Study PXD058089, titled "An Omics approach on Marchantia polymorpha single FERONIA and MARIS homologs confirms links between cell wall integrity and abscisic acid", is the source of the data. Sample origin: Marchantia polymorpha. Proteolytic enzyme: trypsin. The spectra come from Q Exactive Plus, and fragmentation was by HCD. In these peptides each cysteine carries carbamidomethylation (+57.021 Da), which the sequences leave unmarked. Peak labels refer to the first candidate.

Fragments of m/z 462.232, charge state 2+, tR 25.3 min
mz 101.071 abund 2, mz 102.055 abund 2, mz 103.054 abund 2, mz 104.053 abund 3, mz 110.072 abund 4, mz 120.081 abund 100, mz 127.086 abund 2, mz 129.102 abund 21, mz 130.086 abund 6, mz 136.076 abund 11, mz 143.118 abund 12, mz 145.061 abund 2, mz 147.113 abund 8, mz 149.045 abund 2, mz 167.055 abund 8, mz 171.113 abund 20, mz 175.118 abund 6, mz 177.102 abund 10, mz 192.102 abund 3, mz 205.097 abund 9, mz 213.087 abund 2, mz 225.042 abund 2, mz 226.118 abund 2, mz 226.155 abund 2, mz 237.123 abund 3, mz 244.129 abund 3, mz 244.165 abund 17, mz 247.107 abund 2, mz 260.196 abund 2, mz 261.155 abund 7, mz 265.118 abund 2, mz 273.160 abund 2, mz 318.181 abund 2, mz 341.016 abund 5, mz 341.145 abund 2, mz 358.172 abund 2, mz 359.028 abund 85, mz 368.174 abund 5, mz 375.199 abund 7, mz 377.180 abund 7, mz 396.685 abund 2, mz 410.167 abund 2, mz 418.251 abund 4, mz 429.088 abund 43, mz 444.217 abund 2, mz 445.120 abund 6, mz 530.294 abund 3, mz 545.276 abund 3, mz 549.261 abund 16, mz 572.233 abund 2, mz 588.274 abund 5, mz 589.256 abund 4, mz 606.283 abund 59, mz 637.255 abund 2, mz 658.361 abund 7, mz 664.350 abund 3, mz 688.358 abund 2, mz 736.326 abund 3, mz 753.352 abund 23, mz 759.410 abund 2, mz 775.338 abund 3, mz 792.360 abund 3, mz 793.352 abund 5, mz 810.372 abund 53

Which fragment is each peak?
y1 +K at 147.113, y2 +N at 261.155, y6 at 606.283, y7 +F at 753.352, y7^2 at 377.180, y8 +G at 810.372, b2 +LG at 171.113, b3 +F at 318.181, b4 +G at 375.199, b6 +SS at 549.261, y1-H2O at 129.102, y1-NH3 at 130.086, y2-NH3 at 244.129, y3-NH3 at 358.172, y4-H2O at 444.217, y6-H2O at 588.274, y6-NH3 at 589.256, y7-NH3 at 736.326, y7-H2O^2 at 368.174, y8-H2O at 792.360, y8-NH3 at 793.352, y8-H2O^2 at 396.685, a2 at 143.118, GS internal at 145.061, GF-CO internal at 177.102, GF internal at 205.097, imm(F) at 120.081

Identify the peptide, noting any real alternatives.
LGFGSSNNK 0.99

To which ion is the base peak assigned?
The peak at m/z 120.081 comes from imm(F), that is, the immonium ion of phenylalanine.

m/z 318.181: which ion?
The peak at m/z 318.181 belongs to b3, i.e. the first 3 residues (LGF), charge 1+.

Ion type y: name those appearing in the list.
y1, y2, y6, y7 and y8.

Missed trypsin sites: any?
None were missed.